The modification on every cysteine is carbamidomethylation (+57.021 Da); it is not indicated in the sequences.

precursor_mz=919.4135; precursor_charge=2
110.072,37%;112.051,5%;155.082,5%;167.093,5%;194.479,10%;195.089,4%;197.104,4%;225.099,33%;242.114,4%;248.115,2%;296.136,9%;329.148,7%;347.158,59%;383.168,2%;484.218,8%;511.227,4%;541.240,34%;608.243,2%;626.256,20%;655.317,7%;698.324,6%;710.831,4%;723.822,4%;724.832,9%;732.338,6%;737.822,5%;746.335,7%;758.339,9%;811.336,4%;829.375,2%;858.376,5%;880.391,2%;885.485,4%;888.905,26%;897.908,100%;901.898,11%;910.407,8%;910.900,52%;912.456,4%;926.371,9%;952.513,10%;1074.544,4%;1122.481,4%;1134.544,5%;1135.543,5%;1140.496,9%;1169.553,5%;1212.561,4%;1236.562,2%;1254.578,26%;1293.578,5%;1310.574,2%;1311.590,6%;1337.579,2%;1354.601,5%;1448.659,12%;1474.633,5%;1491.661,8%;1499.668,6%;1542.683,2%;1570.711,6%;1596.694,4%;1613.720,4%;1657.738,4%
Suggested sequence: HSASQDGQDTIR(cit)GHPGSS, probability 99%
Calculated mass: 1836.7987 Da
Intensity explained: 58%
Bonds covered: 11 of 17
Observed mass: 1836.812 Da
Stretches of unproven order: H1-S2, G7-Q8, T10-I11, P15-S18
Peak assignments:
- imm. H, 110.072
- int. PG, 155.082
- int. GH-CO, 167.093
- int. GH, 195.089
- a2, 197.104
- b2, 225.099
- int. PGS, 242.114
- b3, 296.136
- y4-H2O, 329.148
- y4, 347.158
- b4, 383.168
- y5, 484.218
- b5, 511.227
- y6, 541.240
- b6-H2O, 608.243
- b6, 626.256
- y7, 698.324
- b14-NH3(2+), 737.822
- b14(2+), 746.335
- b8, 811.336
- b17-NH3(2+), 858.376
- parent-H2O(2+), 910.407
- parent-NH3(2+), 910.900
- y9, 912.456
- b9, 926.371
- b11-H2O, 1122.481
- b11, 1140.496
- y12, 1212.561
- y13-NH3, 1310.574
- b13-NH3, 1337.579
- b13, 1354.601
- b14-NH3, 1474.633
- b14, 1491.661
- y15, 1542.683
- b15-H2O, 1570.711
- y16-NH3, 1596.694
- y16, 1613.720

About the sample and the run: Taxonomy: Homo sapiens. The sample: material: saliva; clinical group: healthy. Ion dissociation was performed by HCD.